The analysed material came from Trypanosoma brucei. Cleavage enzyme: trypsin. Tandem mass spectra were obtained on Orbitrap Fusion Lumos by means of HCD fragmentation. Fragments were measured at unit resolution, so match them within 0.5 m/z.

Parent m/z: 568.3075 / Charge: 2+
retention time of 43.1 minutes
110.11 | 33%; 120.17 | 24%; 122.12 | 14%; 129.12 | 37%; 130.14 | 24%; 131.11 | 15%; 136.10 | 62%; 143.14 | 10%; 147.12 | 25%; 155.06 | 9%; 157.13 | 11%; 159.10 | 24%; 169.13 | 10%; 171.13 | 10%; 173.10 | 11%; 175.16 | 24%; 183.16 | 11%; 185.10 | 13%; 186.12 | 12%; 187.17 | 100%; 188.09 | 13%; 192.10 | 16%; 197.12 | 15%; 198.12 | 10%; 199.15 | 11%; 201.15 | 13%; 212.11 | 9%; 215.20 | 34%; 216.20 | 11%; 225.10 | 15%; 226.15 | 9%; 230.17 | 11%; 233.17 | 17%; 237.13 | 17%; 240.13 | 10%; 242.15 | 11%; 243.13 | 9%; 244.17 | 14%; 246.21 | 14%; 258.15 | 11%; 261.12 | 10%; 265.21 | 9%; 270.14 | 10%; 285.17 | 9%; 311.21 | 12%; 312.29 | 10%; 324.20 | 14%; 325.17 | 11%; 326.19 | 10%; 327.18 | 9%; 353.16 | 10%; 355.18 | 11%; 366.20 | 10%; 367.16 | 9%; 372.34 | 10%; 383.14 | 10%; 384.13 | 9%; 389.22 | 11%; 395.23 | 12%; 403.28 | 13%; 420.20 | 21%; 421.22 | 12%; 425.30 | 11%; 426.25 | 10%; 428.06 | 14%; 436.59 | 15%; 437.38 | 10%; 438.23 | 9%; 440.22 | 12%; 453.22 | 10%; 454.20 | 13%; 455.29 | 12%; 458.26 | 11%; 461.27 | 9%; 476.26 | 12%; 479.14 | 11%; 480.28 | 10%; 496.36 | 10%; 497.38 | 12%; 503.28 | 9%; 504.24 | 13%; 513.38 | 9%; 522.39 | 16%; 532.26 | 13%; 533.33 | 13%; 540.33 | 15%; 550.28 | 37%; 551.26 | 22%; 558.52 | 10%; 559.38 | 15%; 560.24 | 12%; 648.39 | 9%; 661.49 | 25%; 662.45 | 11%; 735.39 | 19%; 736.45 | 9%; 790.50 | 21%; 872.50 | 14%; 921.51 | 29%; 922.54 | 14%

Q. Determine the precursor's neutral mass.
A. Taking the proton mass 1.00728 off the m/z and then multiplying by 2 gives 1134.600 Da.

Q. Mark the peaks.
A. y1 +K at 147.12; y2 +V at 246.21; y4 +SS at 420.20; y5 +I at 533.33; y7 +GA at 661.49; y8 +E at 790.50; y9 +M at 921.51; b2 +TL at 215.20; b5 +MEG at 532.26; y1-18 at 129.12; y4-17 at 403.28; b2-18 at 197.12; b9-18 at 872.50; a2 at 187.17; parent-18(2+) at 559.38; y7 M+1 at 662.45; y9 M+1 at 922.54

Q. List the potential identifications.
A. {"TLMEGAISSVK": 0.99}

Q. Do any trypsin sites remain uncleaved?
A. No, none.

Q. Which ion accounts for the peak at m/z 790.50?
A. mz=790.50; ion=y8; description=the last 8 residues (EGAISSVK), charge 1+

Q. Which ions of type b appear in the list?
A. b2 and b5.